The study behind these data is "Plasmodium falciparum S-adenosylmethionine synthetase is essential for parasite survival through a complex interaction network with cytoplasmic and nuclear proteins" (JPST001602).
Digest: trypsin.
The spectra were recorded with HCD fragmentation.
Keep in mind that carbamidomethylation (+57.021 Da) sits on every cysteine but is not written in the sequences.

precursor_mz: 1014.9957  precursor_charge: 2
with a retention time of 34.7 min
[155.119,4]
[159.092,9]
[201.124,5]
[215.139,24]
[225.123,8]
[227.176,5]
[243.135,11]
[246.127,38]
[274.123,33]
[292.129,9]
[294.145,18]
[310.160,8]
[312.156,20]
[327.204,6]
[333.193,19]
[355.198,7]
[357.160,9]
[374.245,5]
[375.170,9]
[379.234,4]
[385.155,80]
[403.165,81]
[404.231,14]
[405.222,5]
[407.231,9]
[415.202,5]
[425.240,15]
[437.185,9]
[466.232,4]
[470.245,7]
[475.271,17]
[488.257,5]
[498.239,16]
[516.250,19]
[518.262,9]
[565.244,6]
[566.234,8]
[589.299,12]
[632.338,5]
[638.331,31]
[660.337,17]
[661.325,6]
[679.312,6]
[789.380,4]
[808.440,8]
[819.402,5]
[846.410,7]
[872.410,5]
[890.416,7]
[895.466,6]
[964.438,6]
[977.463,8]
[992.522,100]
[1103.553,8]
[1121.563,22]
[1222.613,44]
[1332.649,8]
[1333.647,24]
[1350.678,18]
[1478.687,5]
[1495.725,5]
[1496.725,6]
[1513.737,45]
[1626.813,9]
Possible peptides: {"EICIYQTEPSGIYAAWK": "99%"}
Elemental formula: C93H137N21O28S
Theoretical neutral mass: 2027.9663 Da
Explained intensity: 79%
Bonds covered: 13 of 16
Measured neutral mass: 2027.977 Da
Order not shown by the fragments: E1-I2, G11-I12, W16-K17
Explained peaks: y2 333.19; y3 404.23; y4 475.27; y5 638.33; y7 808.44; y8 895.47; y9 992.52; y10 1121.56; y11 1222.61; y12 1350.68; y13 1513.74; y14 1626.81; b2 243.14; b3 403.17; b4 516.25; b5 679.31; y9-NH3++ 488.26; y10-H2O 1103.55; y12-H2O 1332.65; y12-NH3 1333.65; y13-H2O 1495.73; y13-NH3 1496.73; b2-H2O 225.12; b3-H2O 385.16; b4-H2O 498.24; b7-H2O 890.42; a2 215.14; a3 375.17; int. IC-CO 246.13; int. IC 274.12; int. YQ 292.13; int. PSGI 355.20; int. CIY 437.19; int. PSGIY 518.26; int. CIYQ 565.24; int. PSGIYA 589.30; W immonium 159.09